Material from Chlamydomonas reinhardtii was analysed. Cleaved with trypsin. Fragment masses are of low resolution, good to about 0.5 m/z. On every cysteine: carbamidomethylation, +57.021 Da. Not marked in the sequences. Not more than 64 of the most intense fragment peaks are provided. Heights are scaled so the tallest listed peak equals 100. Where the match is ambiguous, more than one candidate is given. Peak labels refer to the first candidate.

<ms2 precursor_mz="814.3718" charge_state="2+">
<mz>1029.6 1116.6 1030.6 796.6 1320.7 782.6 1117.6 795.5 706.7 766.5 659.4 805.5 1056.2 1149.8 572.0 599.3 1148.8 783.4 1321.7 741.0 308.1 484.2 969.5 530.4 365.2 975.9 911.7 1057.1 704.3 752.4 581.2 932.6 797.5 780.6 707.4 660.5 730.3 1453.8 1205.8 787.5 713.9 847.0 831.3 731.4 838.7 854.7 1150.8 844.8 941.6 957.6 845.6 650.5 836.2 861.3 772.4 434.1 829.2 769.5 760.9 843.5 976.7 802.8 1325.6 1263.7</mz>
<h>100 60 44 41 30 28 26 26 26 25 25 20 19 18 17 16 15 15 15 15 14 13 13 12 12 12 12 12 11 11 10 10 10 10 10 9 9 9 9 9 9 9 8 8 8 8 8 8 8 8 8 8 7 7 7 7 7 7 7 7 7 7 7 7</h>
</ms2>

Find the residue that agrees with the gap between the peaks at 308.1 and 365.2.
The separation is 57.1, consistent with glycine (G) at residue mass 57.0.

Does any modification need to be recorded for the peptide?
Negative.

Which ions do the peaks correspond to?
530.4 y4
659.4 y5 +E
772.4 y6 +I
932.6 y7 +C
1029.6 y8 +P
1116.6 y9 +S
1263.7 y10 +F
1320.7 y11 +G
741.0 y12(2+) +C
308.1 b2 +FC
365.2 b3 +G
599.3 b5 +FS
969.5 b8 +PCI
1325.6 b11 +EQV
1453.8 b12 +Q
581.2 b5-H2O
484.2 a4
805.5 p-H2O(2+)
660.5 y5+i
1030.6 y8+i
1117.6 y9+i
1321.7 y11+i

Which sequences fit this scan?
FCGFSPCIEQVQR
Probability: 99%

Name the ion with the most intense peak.
m/z 1029.6: y8, the last 8 residues (PCIEQVQR), charge 1+.